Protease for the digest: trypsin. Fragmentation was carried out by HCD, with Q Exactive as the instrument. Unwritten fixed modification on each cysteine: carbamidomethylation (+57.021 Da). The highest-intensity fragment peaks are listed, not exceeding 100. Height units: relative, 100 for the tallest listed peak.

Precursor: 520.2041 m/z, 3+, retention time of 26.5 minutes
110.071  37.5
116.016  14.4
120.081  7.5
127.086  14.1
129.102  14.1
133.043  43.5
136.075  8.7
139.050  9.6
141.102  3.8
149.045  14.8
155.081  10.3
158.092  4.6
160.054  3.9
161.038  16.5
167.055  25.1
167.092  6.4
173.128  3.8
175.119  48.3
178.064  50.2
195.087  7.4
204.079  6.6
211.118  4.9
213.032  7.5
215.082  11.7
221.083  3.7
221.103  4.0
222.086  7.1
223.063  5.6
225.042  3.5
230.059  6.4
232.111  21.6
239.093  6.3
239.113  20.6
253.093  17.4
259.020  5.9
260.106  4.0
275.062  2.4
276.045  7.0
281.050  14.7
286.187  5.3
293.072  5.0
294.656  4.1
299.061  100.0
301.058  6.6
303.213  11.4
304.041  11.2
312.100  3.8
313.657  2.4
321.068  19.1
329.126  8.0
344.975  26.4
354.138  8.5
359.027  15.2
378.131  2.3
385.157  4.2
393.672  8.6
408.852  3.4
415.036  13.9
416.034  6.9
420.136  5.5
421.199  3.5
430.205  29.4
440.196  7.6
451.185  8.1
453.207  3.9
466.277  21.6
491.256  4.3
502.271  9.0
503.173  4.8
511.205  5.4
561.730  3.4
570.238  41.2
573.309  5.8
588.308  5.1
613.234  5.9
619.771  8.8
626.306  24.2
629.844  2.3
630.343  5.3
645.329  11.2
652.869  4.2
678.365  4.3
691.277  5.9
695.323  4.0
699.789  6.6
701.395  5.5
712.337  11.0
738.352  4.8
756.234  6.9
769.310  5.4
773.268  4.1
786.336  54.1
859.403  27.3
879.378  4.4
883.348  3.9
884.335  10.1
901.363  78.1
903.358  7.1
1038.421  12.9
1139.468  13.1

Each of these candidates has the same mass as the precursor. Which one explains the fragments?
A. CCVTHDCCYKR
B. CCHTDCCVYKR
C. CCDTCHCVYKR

The answer is CCVTHDCCYKR, option A.

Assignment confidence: 0.99
Fragment annotation: {"y1": 175.119, "y2": 303.213, "y3": 466.277, "y4": 626.306, "y4^2+": 313.657, "y5": 786.336, "y5^2+": 393.672, "y6": 901.363, "y6^2+": 451.185, "y7": 1038.421, "y8": 1139.468, "y8^2+": 570.238, "y9^2+": 619.771, "y10^2+": 699.789, "b2": 321.068, "b3": 420.136, "b6": 773.268, "y1-NH3": 158.092, "y2-NH3": 286.187, "y5-NH3": 769.310, "y5-NH3^2+": 385.157, "y6-H2O": 883.348, "y6-NH3": 884.335, "y7-NH3^2+": 511.205, "y8-NH3^2+": 561.730, "y10-NH3^2+": 691.277, "b4-H2O": 503.173, "b6-H2O^2+": 378.131, "a1": 133.043, "a2": 293.072, "TH-CO internal": 211.118, "TH-H2O internal": 221.103, "CV-CO internal": 232.111, "TH internal": 239.113, "HD internal": 253.093, "CV internal": 260.106, "THD internal": 354.138, "VTHD internal": 453.207, "imm. H": 110.071, "imm. Y": 136.075}